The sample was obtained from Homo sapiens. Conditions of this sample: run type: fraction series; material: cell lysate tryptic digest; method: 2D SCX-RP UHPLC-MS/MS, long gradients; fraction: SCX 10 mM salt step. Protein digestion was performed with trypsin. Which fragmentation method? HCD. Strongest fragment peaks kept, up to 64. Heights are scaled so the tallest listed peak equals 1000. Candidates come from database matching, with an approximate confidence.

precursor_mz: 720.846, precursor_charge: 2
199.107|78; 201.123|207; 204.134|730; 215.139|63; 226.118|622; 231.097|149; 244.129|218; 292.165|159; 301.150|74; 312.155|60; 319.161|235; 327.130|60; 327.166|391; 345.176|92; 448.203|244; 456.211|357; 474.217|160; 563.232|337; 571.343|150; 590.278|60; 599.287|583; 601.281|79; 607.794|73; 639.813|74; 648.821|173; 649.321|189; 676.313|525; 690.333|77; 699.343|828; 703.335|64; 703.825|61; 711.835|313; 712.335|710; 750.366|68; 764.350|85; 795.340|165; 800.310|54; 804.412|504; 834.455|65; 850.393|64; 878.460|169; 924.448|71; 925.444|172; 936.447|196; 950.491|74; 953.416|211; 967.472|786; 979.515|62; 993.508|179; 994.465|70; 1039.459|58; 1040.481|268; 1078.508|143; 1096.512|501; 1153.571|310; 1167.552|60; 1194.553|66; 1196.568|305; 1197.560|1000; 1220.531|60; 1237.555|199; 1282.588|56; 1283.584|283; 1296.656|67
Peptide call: (+43.01)-TVTEYKIDEDGK [high, 99%]
Modified residues: carbamylation on the N-terminus | Molecular formula: C61H97N15O25 | Calculated mass: 1439.6780 Da | From protein: Eukaryotic translation initiation factor 3 subunit G (EIF3G, O75821) | Organism: Homo sapiens | Measured neutral mass: 1439.677 Da | Order not shown by the fragments: G11-K12
Interpreted peaks: {"y2": 204.134, "y3": 319.161, "y4": 448.203, "y5": 563.232, "y6": 676.313, "y7": 804.412, "y8": 967.472, "y9": 1096.512, "y10": 1197.560, "y10²⁺": 599.287, "y11²⁺": 648.821, "b2": 244.129, "b3": 345.176, "b4": 474.217, "b7": 878.460, "b10": 1237.555, "y3-H2O": 301.150, "y9-H2O": 1078.508, "y10-H2O²⁺": 590.278, "y11-H2O²⁺": 639.813, "b2-H2O": 226.118, "b3-H2O": 327.166, "b4-H2O": 456.211, "b10-NH3": 1220.531, "precursor-H2O²⁺": 711.835, "precursor-NH3²⁺": 712.335, "int(VT)": 201.123, "int(TE)": 231.097, "int(YK)": 292.165, "y11²⁺ 13C": 649.321}